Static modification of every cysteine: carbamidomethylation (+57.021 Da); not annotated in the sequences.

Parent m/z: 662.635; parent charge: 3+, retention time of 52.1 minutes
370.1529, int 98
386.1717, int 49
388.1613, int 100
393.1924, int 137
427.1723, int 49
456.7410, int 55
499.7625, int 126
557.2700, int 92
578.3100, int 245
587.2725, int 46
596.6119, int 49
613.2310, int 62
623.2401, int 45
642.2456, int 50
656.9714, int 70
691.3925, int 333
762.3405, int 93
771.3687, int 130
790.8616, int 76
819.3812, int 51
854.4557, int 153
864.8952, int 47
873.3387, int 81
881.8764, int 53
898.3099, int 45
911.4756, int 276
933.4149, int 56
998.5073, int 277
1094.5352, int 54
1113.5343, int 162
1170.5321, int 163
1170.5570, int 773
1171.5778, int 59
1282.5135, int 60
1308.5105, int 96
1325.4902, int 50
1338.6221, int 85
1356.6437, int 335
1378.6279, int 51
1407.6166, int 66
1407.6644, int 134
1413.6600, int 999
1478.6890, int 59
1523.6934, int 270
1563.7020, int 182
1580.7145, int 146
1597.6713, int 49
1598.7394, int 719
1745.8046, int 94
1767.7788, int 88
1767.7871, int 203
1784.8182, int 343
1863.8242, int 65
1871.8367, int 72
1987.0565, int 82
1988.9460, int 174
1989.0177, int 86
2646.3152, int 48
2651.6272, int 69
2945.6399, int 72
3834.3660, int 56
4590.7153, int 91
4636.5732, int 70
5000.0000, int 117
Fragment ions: 998.5073 y8+, 499.7625 y8++, 1113.5343 y9+ +D, 557.2700 y9++, 1170.5570 y10+ +G, 1356.6437 y11+ +W, 1413.6600 y12+ +G, 771.3687 y13++ +Q, 1598.7394 y14+ +G, 1784.8182 y15+ +W, 1871.8367 y16+ +S, 388.1613 b3+ +NSW, 1338.6221 y11-H2O+, 1523.6934 y13-H2O+, 1580.7145 y14-H2O+, 790.8616 y14-H2O++, 1767.7871 y15-NH3+, 370.1529 b3-H2O+, 427.1723 b4-H2O+, 613.2310 b6-NH3+
Proposed sequence: NSWGQGWGDQGYIKM(ox)SR
Est. probability: 0.99
Not ruled out: none found
Molecular formula: C86H124N26O27S; Calculated mass: 1984.8850 Da; Intensity explained: 56%; Bonds covered: 9 of 16; Measured neutral mass: 1984.883 Da

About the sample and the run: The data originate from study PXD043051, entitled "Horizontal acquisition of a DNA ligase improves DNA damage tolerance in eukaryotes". Sample species: Adineta vaga. Sample conditions: material: whole animal soluble protein extract. Cleavage enzyme: trypsin. For these measurements the instrument was timsTOF Pro.